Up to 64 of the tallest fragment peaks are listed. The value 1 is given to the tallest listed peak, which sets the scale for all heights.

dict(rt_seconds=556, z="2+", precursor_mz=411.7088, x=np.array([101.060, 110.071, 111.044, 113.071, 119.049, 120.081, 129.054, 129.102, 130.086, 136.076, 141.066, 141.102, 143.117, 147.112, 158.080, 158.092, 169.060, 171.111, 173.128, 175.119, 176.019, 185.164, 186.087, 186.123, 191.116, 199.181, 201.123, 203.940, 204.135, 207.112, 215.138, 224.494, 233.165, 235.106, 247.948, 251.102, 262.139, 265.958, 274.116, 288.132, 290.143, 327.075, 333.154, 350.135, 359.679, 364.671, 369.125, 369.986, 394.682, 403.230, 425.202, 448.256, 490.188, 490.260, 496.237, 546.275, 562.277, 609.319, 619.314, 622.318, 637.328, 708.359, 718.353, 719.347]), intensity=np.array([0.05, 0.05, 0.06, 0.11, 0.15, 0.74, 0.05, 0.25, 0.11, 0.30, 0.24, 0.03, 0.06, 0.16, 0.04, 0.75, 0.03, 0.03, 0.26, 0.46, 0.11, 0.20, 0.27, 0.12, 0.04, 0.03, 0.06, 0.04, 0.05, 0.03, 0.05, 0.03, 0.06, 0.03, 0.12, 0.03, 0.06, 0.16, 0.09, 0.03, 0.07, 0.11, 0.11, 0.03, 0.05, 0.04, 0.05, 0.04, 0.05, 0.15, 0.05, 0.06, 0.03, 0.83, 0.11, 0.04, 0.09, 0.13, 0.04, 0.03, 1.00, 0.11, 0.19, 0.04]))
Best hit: NAFSLDR (confidence 0.99)
Elemental formula: C35H55N11O12
Monoisotopic mass: 821.4032 Da
Error: -0.1 ppm
Bonds covered: 6 of 6
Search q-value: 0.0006
Organism: Dictyostelium discoideum
Stretches of unproven order: none
What each peak is: 120.081 -> immonium F | 158.092 -> a_2 | 169.060 -> b_2-17 | 173.128 -> int. SL-28 | 175.119 -> y_1 | 186.087 -> b_2 | 201.123 -> int. SL | 207.112 -> int. FS-28 | 235.106 -> int. FS | 290.143 -> y_2 | 333.154 -> b_3 | 403.230 -> y_3 | 490.260 -> y_4 | 619.314 -> y_5-18 | 637.328 -> y_5 | 708.359 -> y_6

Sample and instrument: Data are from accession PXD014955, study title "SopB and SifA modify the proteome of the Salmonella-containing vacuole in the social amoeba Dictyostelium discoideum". Species in the dataset: Dictyostelium discoideum and Salmonella enterica subsp. enterica serovar Typhimurium str. 14028S. Vacuole-enriched fractions run on NuPAGE 4-12% gel, each lane cut into 10 slices, reduced, alkylated, in-gel trypsin digestion, C18 desalting; nano-LC (EASY-nLC 1000, 15 cm C18, 30 min gradient) on Q Exactive Plus, DDA top-10 HCD. Sample conditions: fraction: gel slice 2. Protease used: trypsin. Fragmentation mode: HCD.